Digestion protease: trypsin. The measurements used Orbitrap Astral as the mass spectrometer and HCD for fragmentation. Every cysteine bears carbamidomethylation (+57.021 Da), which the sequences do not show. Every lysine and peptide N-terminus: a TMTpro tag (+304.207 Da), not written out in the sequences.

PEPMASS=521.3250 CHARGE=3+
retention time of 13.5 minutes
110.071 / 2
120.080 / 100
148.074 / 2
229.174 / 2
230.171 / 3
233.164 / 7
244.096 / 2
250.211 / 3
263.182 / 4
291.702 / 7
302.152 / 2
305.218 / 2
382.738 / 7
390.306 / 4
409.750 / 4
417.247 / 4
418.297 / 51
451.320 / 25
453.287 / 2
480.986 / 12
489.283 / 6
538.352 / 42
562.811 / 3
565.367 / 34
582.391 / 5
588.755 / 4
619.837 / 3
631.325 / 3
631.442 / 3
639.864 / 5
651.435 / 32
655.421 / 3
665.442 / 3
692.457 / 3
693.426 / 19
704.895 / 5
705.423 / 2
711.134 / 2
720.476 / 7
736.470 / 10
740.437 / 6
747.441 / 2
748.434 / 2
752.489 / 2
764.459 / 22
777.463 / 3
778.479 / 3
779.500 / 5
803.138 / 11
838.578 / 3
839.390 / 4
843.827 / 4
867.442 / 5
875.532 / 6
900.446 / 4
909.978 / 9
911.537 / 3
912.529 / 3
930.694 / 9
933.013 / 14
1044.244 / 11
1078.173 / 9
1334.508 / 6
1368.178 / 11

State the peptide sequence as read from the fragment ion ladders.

The precursor at m/z 521.3250 with charge 3+ has a neutral mass of 1560.953 Da.

y ladder, read from the C-terminal end, beginning with water plus a proton (19.018):
y1 451.320: +432.302 = K(+304.21)
y2 538.352: +87.032 = S
y3 651.435: +113.083 = L/I
Step from the last y ion to MH+: 910.53 = a stretch of undetermined residues

Series: b; read from: N-terminus; start: a proton (1.007):
b1 418.297: +417.290 = L/I with the terminal +304.21
b2 565.367: +147.070 = F
b3 693.426: +128.059 = Q
b4 764.459: +71.033 = A
b5 911.537: +147.078 = F
Taking water and the last b ion from MH+ leaves 632.41 = a stretch of undetermined residues

The peptide matched here is IFQAFLSK; its mass is calculated as 1560.952 Da. Note that the steps do not separate L from I.

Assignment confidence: confident, 99%
Labelled peaks: F immonium = 120.080 | a1 = 390.306 | b1 = 418.297 | y1 = 451.320 | y2 = 538.352 | b2 = 565.367 | y3 = 651.435 | b3 = 693.426 | a4 = 736.470 | b4-NH3 = 747.441 | b4 = 764.459 | b5 = 911.537